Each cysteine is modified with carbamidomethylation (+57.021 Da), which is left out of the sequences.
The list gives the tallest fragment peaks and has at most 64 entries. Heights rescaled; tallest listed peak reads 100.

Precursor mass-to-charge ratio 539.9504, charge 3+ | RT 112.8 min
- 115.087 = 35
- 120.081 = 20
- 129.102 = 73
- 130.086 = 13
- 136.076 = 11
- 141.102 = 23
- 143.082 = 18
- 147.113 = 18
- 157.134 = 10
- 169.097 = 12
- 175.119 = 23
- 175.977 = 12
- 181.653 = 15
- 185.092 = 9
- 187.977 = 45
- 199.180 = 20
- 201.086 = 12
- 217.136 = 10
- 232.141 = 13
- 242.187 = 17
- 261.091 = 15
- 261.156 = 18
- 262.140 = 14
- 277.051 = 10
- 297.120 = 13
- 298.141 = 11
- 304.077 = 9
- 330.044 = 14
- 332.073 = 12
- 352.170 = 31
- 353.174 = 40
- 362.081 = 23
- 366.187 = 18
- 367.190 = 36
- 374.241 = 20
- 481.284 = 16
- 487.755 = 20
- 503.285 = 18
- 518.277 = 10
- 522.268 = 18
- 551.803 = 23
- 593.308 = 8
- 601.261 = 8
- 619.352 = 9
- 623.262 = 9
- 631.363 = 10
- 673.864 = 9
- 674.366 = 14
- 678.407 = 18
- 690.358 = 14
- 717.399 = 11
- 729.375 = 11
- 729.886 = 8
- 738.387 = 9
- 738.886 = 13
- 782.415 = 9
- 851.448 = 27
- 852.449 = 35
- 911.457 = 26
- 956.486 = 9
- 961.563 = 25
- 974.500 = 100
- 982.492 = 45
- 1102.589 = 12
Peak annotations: 147.113 -> y1, 261.156 -> y3, 374.241 -> y4, 503.285 -> y5, 974.500 -> y9, 487.755 -> y9(2+), 1102.589 -> y10, 551.803 -> y10(2+), 673.864 -> y12(2+), 738.387 -> y13(2+), 143.082 -> b2, 129.102 -> y1-H2O, 130.086 -> y1-NH3, 956.486 -> y9-H2O, 729.375 -> y13-H2O(2+), 115.087 -> a2, 674.366 -> y12(2+) 13C, 738.886 -> y13(2+) 13C
Potential peptides: {"AAEMLKPCTLELGGK": "99%"}
PTMs: only the fixed ones
Elemental formula: C69H120N18O22S2
Theoretical neutral mass: 1616.8266 Da
Precursor mass error: +1.7 ppm
Intensity explained: 35%
Bond coverage: 8 of 14
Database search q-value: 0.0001
From protein: Probable aldehyde dehydrogenase (Rv0223c, I6X8S7)

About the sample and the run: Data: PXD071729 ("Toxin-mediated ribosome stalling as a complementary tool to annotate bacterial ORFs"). The biological source of the sample is Mycobacterium tuberculosis H37Rv. Digestion: trypsin. Measured on Orbitrap Eclipse.